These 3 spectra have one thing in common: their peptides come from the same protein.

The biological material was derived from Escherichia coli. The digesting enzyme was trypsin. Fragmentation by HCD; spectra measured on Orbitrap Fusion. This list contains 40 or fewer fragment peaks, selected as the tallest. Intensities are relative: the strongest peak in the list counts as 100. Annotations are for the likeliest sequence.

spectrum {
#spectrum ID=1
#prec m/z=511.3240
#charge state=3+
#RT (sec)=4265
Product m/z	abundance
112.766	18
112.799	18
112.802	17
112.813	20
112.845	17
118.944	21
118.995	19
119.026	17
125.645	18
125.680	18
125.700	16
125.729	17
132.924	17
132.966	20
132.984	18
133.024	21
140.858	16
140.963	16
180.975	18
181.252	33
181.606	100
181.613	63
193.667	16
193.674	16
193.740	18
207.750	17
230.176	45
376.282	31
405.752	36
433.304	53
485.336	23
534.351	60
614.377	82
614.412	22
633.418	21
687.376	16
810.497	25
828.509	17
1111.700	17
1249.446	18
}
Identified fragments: 376.282 (y1), 433.304 (y2), 534.351 (y3), 633.418 (y4), 485.336 (b3), 614.377 (b4), 828.509 (b6), 810.497 (b6-H2O)
Ranking:
  (tmt)-LAAEITAVTGK(tmt) (confident)

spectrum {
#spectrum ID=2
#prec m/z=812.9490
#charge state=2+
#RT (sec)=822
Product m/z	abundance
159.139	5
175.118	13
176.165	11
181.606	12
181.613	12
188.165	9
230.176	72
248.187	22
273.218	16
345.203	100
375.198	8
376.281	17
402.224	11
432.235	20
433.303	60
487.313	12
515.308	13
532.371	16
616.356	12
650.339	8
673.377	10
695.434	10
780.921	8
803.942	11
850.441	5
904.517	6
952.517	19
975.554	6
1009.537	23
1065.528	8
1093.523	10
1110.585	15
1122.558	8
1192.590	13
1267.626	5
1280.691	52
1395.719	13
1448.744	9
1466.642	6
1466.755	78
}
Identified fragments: 376.281 (y1), 433.303 (y2), 532.371 (y3), 695.434 (y4), 952.517 (y6), 1009.537 (y7), 1110.585 (y8), 1280.691 (y10), 345.203 (b1), 402.224 (b2), 515.308 (b3), 616.356 (b4), 673.377 (b5), 1093.523 (b8), 1192.590 (b9), 487.313 (a3), 1065.528 (a8), 803.942 (parent-H2O 2+)
Ranking:
  (tmt)-N(deam)GITGPC(cam)YVGK(tmt) (confident)

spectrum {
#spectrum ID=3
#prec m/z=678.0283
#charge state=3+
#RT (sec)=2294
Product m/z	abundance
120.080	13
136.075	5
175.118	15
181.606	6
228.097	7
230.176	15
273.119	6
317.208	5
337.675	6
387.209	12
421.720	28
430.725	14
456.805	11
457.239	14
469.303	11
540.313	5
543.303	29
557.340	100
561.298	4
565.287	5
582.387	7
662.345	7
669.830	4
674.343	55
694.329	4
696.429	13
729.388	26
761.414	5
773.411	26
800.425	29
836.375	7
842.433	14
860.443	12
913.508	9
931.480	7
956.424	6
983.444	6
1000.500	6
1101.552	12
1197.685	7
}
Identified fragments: 175.118 (y1), 557.340 (y5), 729.388 (y7), 800.425 (y8), 913.508 (y9), 317.208 (b1), 543.303 (b3), 674.343 (b4), 773.411 (b5), 860.443 (b6), 931.480 (b7), 540.313 (y5-NH3), 842.433 (b6-H2O), 1000.500 (b8-H2O), 1101.552 (b9-H2O)
Ranking:
  (tmt)-SPEMVSASTLAGDPITAR (confident)

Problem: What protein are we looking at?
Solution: Phosphoglucomutase (pgm, P36938).

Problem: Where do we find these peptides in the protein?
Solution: NGITGPCYVGK (75-85), LAAEITAVTGK (417-427), SPEMVSASTLAGDPITAR (464-481).

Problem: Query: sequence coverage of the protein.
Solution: 40 of its 546 residues (7%).